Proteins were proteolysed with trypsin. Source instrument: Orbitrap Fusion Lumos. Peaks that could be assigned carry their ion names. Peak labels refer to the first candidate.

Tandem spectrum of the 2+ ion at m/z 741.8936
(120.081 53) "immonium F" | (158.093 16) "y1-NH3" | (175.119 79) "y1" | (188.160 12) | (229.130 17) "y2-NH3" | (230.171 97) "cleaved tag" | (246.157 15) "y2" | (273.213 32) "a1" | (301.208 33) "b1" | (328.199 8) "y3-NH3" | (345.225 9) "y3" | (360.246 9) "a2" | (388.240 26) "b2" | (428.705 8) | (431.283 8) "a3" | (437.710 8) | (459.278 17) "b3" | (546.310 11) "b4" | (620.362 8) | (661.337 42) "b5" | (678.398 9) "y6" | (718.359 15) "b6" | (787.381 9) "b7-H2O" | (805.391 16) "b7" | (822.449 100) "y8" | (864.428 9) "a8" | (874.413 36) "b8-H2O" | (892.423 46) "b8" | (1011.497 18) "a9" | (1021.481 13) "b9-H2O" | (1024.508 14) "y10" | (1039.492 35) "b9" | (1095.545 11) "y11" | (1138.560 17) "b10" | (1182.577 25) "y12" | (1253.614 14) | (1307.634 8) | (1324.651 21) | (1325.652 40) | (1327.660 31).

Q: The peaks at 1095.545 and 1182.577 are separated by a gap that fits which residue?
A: Between the peaks lies a gap of 87.032, matching serine (S), for which the residue mass is 87.032.

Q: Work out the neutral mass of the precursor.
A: 1481.773 Da, where the mass equals 2 times (m/z − 1.00728).

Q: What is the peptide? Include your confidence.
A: [TMT6plex]-ASASDGSSFVVAR (high)

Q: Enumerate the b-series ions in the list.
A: b1, b2, b3, b4, b5, b6, b7, b8, b9 and b10.

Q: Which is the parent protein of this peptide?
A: Golgi-associated plant pathogenesis-related protein 1 (Glipr2, Q9CYL5), residues 120 to 132.

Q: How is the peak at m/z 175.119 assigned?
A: The peak at m/z 175.119 belongs to y1, i.e. the last residue (R), charge 1+.